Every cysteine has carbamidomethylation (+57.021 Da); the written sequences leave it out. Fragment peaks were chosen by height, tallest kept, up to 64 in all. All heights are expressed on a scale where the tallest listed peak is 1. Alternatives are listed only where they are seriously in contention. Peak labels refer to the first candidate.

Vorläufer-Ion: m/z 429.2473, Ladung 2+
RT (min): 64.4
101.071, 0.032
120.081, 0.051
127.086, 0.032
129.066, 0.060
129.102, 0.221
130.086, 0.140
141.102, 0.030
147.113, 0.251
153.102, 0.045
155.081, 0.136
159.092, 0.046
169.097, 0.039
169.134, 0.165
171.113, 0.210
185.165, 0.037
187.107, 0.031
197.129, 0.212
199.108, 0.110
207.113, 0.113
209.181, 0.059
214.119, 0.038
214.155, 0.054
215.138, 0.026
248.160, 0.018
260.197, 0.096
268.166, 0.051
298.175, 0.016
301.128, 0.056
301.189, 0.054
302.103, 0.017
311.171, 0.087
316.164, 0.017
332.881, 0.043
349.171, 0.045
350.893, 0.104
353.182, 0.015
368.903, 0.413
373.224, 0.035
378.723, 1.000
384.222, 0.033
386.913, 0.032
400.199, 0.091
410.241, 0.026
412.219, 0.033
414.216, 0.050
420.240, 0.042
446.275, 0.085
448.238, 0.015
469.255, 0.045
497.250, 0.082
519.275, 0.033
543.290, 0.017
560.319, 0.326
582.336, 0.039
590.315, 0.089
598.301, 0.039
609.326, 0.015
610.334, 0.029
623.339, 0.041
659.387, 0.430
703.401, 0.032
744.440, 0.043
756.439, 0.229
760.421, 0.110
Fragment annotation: 147.113 = y1+ +K; 260.197 = y2+ +L; 446.275 = y3+ +W; 560.319 = y4+ +N; 659.387 = y5+ +V; 756.439 = y6+ +P; 378.723 = y6++; 199.108 = b2+ +TP; 298.175 = b3+ +V; 412.219 = b4+ +N; 598.301 = b5+ +W; 129.102 = y1-H2O+; 130.086 = y1-NH3+; 543.290 = y4-NH3+; 171.113 = a2+; 384.222 = a4+; 420.240 = prec-H2O++; 169.134 = int PV-CO; 197.129 = int PV; 214.119 = int VN; 301.128 = int NW; 311.171 = int PVN; 400.199 = int VNW; 414.216 = int NWL; 497.250 = int PVNW; 610.334 = int PVNWL; 159.092 = immonium W
Likeliest peptide: TPVNWLK
Confidence: near certain
Modified residues: none
Elemental formula: C41H64N10O10
Error: -0.7 ppm
Matched intensity: 67%
Cleavages seen: 6 of 6
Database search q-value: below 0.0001
Protein: 1-acyl-sn-glycerol-3-phosphate acyltransferase (BSQ49_06770, A0A3Q8CYN4)
Taxon: Liquorilactobacillus hordei
Neutral mass: 856.480 Da

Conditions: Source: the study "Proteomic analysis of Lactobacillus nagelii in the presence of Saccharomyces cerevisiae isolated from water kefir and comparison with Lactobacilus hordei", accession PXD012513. The sample: organism: Liquorilactobacillus hordei; strain: TMW 1.1822; material: whole culture cells; treatment: none (single culture); time: 10 hour; medium: water kefir medium. Proteolysis: trypsin. Acquisition details: instrument Q Exactive HF, fragmentation HCD.